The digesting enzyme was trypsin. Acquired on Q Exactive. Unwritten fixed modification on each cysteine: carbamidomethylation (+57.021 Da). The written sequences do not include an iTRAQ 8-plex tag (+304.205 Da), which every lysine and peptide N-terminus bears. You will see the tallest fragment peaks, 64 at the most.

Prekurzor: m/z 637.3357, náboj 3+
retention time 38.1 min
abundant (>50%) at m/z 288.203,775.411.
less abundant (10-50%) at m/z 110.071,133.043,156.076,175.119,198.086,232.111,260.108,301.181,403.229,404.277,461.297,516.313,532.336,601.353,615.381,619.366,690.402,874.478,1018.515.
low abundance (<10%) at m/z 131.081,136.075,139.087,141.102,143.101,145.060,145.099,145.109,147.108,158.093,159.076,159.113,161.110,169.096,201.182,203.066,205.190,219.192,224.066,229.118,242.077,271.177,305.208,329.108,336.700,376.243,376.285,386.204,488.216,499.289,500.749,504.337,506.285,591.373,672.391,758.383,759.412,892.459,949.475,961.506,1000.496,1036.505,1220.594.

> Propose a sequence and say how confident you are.
VGASASDGSVCVLDLR (firm)

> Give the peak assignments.
131.081 → AS-CO internal
133.043 → imm. C(cam)
145.060 → GS internal
158.093 → y(1)-NH3
159.076 → AS internal
175.119 → y(1)
203.066 → SD internal
229.118 → LD internal
271.177 → y(2)-NH3
288.203 → y(2)
376.285 → a(1)
386.204 → y(3)-NH3
403.229 → y(3)
404.277 → b(1)
461.297 → b(2)
488.216 → CVLD internal
499.289 → y(4)-NH3
504.337 → a(3)
516.313 → y(4)
532.336 → b(3)
591.373 → a(4)
601.353 → b(4)-H2O
615.381 → y(5)
619.366 → b(4)
672.391 → b(5)-H2O
690.402 → b(5)
758.383 → y(6)-NH3
759.412 → b(6)-H2O
775.411 → y(6)
874.478 → y(7)
892.459 → b(7)
949.475 → b(8)
961.506 → y(8)
1018.515 → y(9)
1036.505 → b(9)
1220.594 → y(11)